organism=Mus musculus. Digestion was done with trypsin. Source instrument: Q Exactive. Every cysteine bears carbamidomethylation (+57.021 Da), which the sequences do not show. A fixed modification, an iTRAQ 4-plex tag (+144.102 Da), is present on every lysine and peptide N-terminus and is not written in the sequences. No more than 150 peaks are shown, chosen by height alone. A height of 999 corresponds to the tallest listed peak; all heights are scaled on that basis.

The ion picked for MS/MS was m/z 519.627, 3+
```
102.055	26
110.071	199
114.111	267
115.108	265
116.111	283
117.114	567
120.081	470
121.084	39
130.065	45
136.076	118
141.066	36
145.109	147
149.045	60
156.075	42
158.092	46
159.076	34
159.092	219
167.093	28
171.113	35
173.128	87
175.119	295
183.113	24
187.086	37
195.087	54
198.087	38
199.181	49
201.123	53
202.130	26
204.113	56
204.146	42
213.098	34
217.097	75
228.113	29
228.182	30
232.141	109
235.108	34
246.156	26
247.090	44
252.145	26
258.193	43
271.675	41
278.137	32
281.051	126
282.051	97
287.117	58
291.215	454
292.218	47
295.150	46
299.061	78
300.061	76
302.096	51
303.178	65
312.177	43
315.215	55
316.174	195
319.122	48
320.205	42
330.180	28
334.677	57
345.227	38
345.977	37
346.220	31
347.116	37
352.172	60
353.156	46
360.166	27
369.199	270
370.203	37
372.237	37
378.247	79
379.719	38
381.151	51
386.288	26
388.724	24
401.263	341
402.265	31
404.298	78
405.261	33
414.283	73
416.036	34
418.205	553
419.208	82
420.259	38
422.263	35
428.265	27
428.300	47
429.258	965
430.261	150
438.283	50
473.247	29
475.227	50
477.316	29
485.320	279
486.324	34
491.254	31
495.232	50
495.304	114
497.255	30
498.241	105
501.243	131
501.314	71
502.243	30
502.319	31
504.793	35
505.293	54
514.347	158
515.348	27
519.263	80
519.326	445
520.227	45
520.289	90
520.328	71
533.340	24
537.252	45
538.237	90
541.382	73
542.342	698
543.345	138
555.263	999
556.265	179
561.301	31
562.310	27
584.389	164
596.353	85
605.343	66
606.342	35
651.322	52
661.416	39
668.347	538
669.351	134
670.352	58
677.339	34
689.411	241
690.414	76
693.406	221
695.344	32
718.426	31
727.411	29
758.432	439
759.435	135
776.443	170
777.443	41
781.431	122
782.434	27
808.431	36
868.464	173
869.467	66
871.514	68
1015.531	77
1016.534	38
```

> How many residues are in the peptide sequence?
Residue count: 13.

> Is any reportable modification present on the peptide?
No modifications to list.

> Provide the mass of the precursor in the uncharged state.
The calculation (m/z − 1.00728) × 3 returns 1555.859 Da.

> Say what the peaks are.
175.12 -> y1, 312.18 -> y2, 369.20 -> y3, 498.24 -> y4, 555.26 -> y5, 278.14 -> y5++, 668.35 -> y6, 334.68 -> y6++, 781.43 -> y7, 868.46 -> y8, 1015.53 -> y9, 202.13 -> b1, 316.17 -> b2, 429.26 -> b3, 542.34 -> b4, 689.41 -> b5, 776.44 -> b6, 158.09 -> y1-NH3, 295.15 -> y2-NH3, 352.17 -> y3-NH3, 537.25 -> y5-H2O, 538.24 -> y5-NH3, 651.32 -> y6-NH3, 758.43 -> b6-H2O, 871.51 -> b7-H2O, 401.26 -> a3, 514.35 -> a4, 661.42 -> a5, 167.09 -> internal GH-CO, 171.11 -> internal IG, 173.13 -> internal SL-CO, 183.11 -> internal SL-H2O, 195.09 -> internal GH, 201.12 -> internal SL, 217.10 -> internal FS-H2O, 235.11 -> internal FS, 381.15 -> internal GEGH, 102.06 -> immonium E, 110.07 -> immonium H, 120.08 -> immonium F, 145.11 -> cleaved tag, 114.11 -> reporter ion, 115.11 -> reporter ion, 116.11 -> reporter ion, 117.11 -> reporter ion, 121.08 -> immonium F isotope, 370.20 -> y3 isotope, 402.27 -> a3 isotope, 430.26 -> b3 isotope, 515.35 -> a4 isotope, 543.35 -> b4 isotope, 556.27 -> y5 isotope, 669.35 -> y6 isotope, 670.35 -> y6 2nd isotope, 690.41 -> b5 isotope, 759.44 -> b6-H2O isotope, 777.44 -> b6 isotope, 782.43 -> y7 isotope, 869.47 -> y8 isotope, 1016.53 -> y9 isotope

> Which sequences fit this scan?
GNLLFSLIGEGHR [confident, 99%]